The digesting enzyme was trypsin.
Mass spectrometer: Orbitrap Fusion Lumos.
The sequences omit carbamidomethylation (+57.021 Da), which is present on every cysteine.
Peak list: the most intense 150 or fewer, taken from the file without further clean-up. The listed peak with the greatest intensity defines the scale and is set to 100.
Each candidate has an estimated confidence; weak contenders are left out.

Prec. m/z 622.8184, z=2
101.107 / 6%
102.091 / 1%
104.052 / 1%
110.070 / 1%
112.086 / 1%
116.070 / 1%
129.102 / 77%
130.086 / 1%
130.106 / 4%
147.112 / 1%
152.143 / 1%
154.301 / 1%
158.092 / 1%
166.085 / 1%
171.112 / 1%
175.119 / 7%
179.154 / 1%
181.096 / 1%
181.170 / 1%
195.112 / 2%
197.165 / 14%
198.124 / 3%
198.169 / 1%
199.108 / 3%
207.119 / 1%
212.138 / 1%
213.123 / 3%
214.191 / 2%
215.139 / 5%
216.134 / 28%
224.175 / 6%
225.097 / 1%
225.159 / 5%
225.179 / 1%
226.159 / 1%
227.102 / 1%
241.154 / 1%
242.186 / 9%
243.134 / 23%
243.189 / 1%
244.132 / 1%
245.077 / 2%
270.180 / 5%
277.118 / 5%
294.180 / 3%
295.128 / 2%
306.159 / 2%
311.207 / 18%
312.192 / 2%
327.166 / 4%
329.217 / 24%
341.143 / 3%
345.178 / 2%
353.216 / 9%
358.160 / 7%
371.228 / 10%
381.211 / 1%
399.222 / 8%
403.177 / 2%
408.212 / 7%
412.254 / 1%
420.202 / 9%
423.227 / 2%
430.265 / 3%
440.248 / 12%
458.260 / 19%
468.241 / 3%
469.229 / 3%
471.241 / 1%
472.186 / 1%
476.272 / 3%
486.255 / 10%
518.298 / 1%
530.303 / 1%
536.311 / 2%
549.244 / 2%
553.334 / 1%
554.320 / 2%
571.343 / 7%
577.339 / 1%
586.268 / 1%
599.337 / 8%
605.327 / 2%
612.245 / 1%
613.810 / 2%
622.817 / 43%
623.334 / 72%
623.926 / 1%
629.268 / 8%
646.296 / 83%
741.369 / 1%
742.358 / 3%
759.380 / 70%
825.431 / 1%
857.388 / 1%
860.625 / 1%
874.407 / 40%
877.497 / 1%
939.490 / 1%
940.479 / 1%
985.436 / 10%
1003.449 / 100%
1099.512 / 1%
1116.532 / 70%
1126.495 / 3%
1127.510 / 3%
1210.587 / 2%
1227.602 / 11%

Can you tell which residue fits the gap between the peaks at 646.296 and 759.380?
For a gap of 113.084, the match is leucine or isoleucine (L/I), with residue mass 113.084.

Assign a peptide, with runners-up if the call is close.
KLEDLPENMR
Conf.: high

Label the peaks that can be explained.
175.119 y1, 306.159 y2, 420.202 y3, 549.244 y4, 646.296 y5, 759.380 y6, 874.407 y7, 1003.449 y8, 1116.532 y9, 242.186 b2, 371.228 b3, 486.255 b4, 599.337 b5, 825.431 b7, 158.092 y1-NH3, 403.177 y3-NH3, 629.268 y5-NH3, 741.369 y6-H2O, 742.358 y6-NH3, 857.388 y7-NH3, 985.436 y8-H2O, 1099.512 y9-NH3, 224.175 b2-H2O, 225.159 b2-NH3, 353.216 b3-H2O, 468.241 b4-H2O, 469.229 b4-NH3, 101.107 a1, 214.191 a2, 458.260 a4, 571.343 a5, 613.810 p-H2O++, 622.817 p++, 199.108 PE-CO internal, 215.139 LE-CO internal, 227.102 PE internal, 243.134 LE internal, 245.077 ED internal, 341.143 PEN internal, 358.160 LED internal, 471.241 LEDL internal, 472.186 PENM internal, 104.052 Imm-M, 112.086 Imm-R-NH3, 225.179 b2-H2O 13C, 243.189 b2 13C

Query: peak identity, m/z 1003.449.
The peak at m/z 1003.449 is assigned to y8, which represents the last 8 residues (EDLPENMR), charge 1+.

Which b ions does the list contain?
b2, b3, b4, b5 and b7.

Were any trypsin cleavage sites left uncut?
The chain stayed uncut after K1, which makes 1.

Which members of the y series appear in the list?
y1, y2, y3, y4, y5, y6, y7, y8 and y9.